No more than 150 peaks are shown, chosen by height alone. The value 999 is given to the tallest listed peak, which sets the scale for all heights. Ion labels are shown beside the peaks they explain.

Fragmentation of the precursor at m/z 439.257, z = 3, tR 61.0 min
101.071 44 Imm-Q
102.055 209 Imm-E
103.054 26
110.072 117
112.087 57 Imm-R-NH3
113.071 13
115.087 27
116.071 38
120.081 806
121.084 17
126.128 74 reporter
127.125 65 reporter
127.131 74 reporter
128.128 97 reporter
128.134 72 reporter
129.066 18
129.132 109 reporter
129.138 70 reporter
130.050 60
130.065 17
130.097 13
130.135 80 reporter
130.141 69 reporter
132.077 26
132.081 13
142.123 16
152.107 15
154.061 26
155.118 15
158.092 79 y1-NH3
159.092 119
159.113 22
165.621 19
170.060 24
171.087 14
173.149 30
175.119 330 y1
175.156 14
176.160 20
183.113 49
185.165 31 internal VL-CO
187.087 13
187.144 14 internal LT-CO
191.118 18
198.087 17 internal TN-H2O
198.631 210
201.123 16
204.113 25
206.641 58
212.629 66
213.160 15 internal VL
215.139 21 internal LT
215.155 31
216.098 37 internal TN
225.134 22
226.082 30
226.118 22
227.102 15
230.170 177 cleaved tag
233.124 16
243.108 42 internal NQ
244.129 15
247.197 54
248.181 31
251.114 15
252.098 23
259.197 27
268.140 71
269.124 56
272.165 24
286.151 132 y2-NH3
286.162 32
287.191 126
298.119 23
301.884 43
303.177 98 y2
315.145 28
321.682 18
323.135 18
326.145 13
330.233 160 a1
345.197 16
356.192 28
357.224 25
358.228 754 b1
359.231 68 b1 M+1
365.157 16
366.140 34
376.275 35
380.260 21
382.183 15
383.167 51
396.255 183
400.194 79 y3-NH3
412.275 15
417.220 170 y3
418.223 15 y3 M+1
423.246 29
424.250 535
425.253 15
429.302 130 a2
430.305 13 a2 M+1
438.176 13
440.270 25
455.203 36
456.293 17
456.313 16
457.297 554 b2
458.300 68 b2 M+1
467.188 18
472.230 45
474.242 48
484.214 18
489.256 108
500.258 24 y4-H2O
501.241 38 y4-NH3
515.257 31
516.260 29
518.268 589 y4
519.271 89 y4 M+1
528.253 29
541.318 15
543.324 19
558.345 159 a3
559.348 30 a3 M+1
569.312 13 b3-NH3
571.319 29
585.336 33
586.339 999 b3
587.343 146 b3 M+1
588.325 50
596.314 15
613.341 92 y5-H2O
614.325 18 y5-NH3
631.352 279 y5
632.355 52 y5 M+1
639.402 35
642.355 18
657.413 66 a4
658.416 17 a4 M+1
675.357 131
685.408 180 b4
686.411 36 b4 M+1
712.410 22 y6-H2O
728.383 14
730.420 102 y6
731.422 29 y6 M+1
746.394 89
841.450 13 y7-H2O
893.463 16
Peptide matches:
- [TMT6plex]-QVEVLTNQR (99%)
Modifications: a TMT 6/10/11-plex tag on the N-terminus
Chemical formula: C53[13C]4H99N16[15N]O18
Calculated monoisotopic mass: 1314.7459 Da
Matched intensity: 60%
Cleavages seen: 8 of 8
Protein's organism: Mus musculus
Precursor neutral mass: 1314.749 Da
Order not shown by the fragments: none
Likely also present: [TMT6plex]-GHFASVWQR, 3+, precursor 439.57. Ions: b2 424.250, y3 489.256, b3 571.319, y4 588.325, b4 642.355, y5 675.357, y6 746.394, y7 893.463

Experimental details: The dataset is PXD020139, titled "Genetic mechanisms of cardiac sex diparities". The sample was obtained from Mus musculus. Conditions of this sample: material: heart; mixed conditions: sexes and strains or genotypes in one TMT set; fraction: 3. Digested with trypsin. Fragmentation was carried out by HCD, with Q Exactive HF as the instrument.